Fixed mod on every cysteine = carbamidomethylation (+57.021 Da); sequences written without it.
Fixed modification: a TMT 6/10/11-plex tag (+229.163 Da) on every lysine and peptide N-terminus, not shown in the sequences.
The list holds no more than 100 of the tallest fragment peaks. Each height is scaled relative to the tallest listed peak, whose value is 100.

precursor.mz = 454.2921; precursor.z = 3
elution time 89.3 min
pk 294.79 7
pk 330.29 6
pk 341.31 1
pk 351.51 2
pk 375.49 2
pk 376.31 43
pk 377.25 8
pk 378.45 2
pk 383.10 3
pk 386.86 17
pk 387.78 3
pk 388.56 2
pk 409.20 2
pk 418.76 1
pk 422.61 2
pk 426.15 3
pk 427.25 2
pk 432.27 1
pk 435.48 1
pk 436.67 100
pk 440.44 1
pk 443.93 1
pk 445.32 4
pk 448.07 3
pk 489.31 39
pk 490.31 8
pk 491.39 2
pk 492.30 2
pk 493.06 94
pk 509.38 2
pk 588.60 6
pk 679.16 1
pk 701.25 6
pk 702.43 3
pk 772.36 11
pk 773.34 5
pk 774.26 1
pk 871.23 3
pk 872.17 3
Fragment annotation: y1 376.31; y2 489.31; y3²⁺ 294.79; b5²⁺ 386.86; b7²⁺ 493.06; b6²⁺ or y6²⁺ 436.67; y1+i 377.25
Proposed sequence: EMILGVLK 50%; alternatively LSDGVAVLK at M+1 25%; alternatively anything else 25%
The fragments do not clearly separate these candidates.
Precursor neutral mass: 1359.854 Da

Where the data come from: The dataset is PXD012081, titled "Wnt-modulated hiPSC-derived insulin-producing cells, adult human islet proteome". Species of origin: Homo sapiens. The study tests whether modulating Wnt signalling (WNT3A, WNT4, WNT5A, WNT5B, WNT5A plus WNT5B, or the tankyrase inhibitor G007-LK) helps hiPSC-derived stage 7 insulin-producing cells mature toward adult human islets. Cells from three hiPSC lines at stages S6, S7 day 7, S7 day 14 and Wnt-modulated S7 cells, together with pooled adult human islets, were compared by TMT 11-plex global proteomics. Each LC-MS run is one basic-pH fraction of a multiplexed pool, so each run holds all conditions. Sample details: run type: fraction series; material: hiPSC-derived pancreatic endocrine cells and adult pancreatic islets (mixed in TMT pool); extract: basic pH reversed-phase peptide fraction. Proteins were digested with trypsin. Instrument: Orbitrap Fusion, CID. Fragment masses are of low resolution, good to about 0.5 m/z.